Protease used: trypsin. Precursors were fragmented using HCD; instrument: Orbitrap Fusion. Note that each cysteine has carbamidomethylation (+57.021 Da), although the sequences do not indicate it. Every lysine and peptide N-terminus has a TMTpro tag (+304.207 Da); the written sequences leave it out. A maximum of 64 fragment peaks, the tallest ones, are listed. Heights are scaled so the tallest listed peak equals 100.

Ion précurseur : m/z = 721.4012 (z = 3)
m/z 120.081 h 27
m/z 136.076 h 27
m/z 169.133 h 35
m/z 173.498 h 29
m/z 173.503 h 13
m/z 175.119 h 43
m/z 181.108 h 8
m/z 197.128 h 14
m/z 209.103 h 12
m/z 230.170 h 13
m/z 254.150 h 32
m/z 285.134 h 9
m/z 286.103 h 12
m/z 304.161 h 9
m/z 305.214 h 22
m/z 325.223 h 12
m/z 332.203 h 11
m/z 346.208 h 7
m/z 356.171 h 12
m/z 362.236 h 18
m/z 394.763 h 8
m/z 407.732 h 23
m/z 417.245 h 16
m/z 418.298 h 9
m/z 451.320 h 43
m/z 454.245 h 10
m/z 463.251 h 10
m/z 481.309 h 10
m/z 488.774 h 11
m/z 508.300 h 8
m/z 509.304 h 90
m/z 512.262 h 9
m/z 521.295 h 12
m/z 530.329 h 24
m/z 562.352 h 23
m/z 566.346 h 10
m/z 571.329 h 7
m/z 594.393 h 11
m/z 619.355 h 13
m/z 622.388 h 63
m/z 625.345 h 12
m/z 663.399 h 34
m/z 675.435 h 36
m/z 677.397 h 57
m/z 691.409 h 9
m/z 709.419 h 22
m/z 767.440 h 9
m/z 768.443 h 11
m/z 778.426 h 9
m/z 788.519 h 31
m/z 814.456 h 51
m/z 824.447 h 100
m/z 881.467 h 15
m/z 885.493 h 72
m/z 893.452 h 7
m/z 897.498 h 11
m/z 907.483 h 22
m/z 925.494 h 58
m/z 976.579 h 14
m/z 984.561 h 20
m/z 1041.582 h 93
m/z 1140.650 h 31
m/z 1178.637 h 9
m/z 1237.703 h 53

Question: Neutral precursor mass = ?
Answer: 2161.182 Da, found by subtracting 1.00728 from the m/z and multiplying the difference by 3.

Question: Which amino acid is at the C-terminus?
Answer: Arginine, i.e. R.

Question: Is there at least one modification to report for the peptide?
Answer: No modification to report.

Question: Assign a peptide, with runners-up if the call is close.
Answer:
* GFLSDTPVGVAHFILER (firm)

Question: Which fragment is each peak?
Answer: imm(F) (120.081), int(PV-CO) (169.133), y1 (175.119), int(AH-CO) (181.108), int(PV) (197.128), int(AH) (209.103), int(PVG) (254.150), int(HF) (285.134), y2 (304.161), cleaved tag (305.214), int(AHF) (356.171), b1 (362.236), y6^2+ (407.732), y3 (417.245), a2 (481.309), b2 (509.304), y9^2+ (521.295), y4 (530.329), a3 (594.393), y11^2+ (619.355), b3 (622.388), y5 (677.397), b4-H2O (691.409), b4 (709.419), y6 (814.456), b5 (824.447), y7 (885.493), a6 (897.498), b6-H2O (907.483), b6 (925.494), y8 (984.561), y9 (1041.582), y10 (1140.650), b9 (1178.637), y11 (1237.703)

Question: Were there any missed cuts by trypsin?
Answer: Zero.

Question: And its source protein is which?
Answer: IQ motif and Sec7 domain ArfGEF 2 (Iqsec2, A0A8I6GKX8), residues 779 to 795 (not unique: other genes encoding it, 1).

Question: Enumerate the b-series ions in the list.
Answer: b1, b2, b3, b4, b5, b6 and b9.